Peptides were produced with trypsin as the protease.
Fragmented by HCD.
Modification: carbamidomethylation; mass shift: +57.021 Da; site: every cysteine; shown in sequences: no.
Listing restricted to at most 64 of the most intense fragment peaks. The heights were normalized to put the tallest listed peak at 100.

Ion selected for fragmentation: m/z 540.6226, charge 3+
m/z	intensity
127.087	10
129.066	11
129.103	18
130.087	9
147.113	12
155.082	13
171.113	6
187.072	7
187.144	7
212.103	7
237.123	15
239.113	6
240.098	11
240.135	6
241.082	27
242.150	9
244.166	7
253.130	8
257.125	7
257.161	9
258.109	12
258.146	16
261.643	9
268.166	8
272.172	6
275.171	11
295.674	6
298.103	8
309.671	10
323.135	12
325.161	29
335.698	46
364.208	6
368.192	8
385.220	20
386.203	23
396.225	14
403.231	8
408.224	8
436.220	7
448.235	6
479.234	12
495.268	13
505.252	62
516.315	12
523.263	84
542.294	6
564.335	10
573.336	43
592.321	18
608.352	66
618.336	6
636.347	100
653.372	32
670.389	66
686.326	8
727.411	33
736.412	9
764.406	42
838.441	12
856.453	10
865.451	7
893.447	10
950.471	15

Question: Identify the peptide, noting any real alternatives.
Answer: [Gln->pyro-Glu]-QGRPTLQEGPGLQQK - 99%

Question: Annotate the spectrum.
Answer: [(127.087, "internal-GP-CO"), (129.103, "y(1)-H2O"), (130.087, "y(1)-NH3"), (147.113, "y(1)"), (155.082, "internal-GP"), (171.113, "internal-GL"), (187.072, "internal-EG"), (212.103, "internal-GPG"), (240.098, "internal-QE-H2O"), (242.150, "internal-LQ"), (253.130, "b(5)-H2O(2+)"), (257.125, "internal-QQ"), (257.161, "y(2)-H2O"), (258.109, "internal-QE"), (258.146, "y(2)-NH3"), (268.166, "internal-PGL"), (275.171, "y(2)"), (309.671, "b(6)-H2O(2+)"), (325.161, "b(3)"), (335.698, "y(6)(2+)"), (364.208, "y(7)(2+)"), (385.220, "y(3)-H2O"), (386.203, "y(3)-NH3"), (396.225, "internal-PGLQ"), (403.231, "y(3)"), (495.268, "a(5)"), (505.252, "b(5)-H2O"), (516.315, "y(4)"), (523.263, "b(5)"), (573.336, "y(5)"), (608.352, "a(6)"), (618.336, "b(6)-H2O"), (636.347, "b(6)"), (670.389, "y(6)"), (727.411, "y(7)"), (736.412, "a(7)"), (764.406, "b(7)"), (838.441, "y(8)-H2O"), (856.453, "y(8)"), (865.451, "a(8)"), (893.447, "b(8)"), (950.471, "b(9)")]

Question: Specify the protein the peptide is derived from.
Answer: TBC1 domain family member 22A (TBC1D22A, Q8WUA7), residues 109 to 123.

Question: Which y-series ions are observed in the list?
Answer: y1, y2, y3, y4, y5, y6, y7 and y8.